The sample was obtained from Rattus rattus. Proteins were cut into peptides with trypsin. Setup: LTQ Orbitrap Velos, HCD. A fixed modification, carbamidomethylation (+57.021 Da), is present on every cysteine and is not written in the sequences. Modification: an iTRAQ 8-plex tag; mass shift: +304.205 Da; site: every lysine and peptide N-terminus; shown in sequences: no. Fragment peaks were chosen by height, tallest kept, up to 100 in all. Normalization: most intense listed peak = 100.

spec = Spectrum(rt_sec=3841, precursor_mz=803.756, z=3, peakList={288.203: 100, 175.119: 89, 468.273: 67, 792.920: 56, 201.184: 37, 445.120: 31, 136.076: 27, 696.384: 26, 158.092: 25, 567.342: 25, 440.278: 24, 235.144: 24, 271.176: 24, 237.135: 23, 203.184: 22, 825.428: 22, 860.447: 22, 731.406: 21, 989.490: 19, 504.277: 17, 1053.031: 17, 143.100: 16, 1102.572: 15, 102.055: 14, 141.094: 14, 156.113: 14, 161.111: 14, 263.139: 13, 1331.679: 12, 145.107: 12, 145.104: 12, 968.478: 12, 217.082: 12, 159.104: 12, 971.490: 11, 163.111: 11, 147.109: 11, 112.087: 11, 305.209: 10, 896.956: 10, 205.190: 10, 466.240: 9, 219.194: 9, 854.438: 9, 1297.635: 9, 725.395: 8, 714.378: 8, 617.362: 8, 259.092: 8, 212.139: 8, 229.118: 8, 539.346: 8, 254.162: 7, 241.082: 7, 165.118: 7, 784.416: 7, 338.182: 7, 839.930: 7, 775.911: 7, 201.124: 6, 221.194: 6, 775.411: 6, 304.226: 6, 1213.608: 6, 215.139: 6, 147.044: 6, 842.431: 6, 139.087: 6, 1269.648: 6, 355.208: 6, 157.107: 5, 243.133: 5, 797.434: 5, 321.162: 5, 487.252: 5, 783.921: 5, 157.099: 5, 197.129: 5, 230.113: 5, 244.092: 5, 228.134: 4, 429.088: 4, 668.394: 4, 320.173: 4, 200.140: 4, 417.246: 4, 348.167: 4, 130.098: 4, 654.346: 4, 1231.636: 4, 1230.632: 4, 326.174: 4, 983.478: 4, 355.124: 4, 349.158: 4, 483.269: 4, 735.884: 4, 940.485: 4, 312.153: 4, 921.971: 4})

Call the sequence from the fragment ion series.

A neutral mass of 2408.246 Da follows from the precursor at m/z 803.756 with charge 3+.

With water plus a proton (19.018) as the starting point, the y ladder from the C-terminus reads:
y1 175.119: +156.101 = R
y2 288.203: +113.084 = L/I
y3 417.246: +129.043 = E
y4 504.277: +87.031 = S
y5 617.362: +113.085 = L/I
y6 731.406: +114.044 = N
y7 860.447: +129.041 = E
y8 989.490: +129.043 = E
y9 1102.572: +113.082 = L/I
y10 1230.632: +128.060 = Q
y11 1331.679: +101.047 = T
MH+ - last y ion: 1077.57 = unidentified residues

Here is the b series, read from the N-terminus and starting from a proton (1.007):
b1 468.273: +467.266 = Y with the terminal +304.21
b2 567.342: +99.069 = V
b3 696.384: +129.042 = E
b4 825.428: +129.044 = E

Between the cleavages of b 825.428 and y 1331.679, by the precursor mass: 253.15 = possibly P + R (order not shown)

Reading, N- to C-terminus: YVEE<253.15>TQLEENLSELR (unresolved stretches are given as masses). Read L as L or I.

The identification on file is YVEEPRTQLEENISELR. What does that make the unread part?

253.15 Da is PR, whose residues add up to 253.154.
Peptide mass: 2408.249 Da (calculated).

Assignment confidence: 0.99
Fragment annotation: 288.203: y2, 175.119: y1, 468.273: b1, 792.920: y13(2+), 136.076: immonium Y, 696.384: b3, 158.092: y1-NH3, 567.342: b2, 440.278: a1, 271.176: y2-NH3, 825.428: b4, 860.447: y7, 731.406: y6, 989.490: y8, 504.277: y4, 1053.031: b15-NH3(2+), 1102.572: y9, 102.055: immonium E, 1331.679: y11, 217.082: int. SE, 971.490: y16(2+), 112.087: immonium R-NH3, 305.209: tag ion, 896.956: b12(2+), 725.395: int. PRTQLE, 714.378: y6-NH3, 617.362: y5, 259.092: int. EE, 229.118: int. VE, 539.346: a2, 254.162: int. PR, 241.082: int. EE-H2O, 784.416: y13-NH3(2+), 839.930: b11(2+), 775.911: b10(2+) M+1, 201.124: int. IS, 775.411: b10(2+), 1213.608: y10-NH3, 215.139: int. LE-CO, 842.431: y7-H2O, 355.208: int. PRT, 157.107: y1-H2O, 243.133: int. LE, 797.434: a4, 487.252: y4-NH3, 783.921: y13-H2O(2+), 230.113: int. TQ, 244.092: int. EN, 228.134: int. NI, 668.394: a3, 200.140: int. NI-CO, 417.246: y3, 654.346: b8(2+), 1231.636: y10 M+1, 1230.632: y10, 483.269: int. PRTQ, 735.884: y12-NH3(2+), 921.971: y15(2+)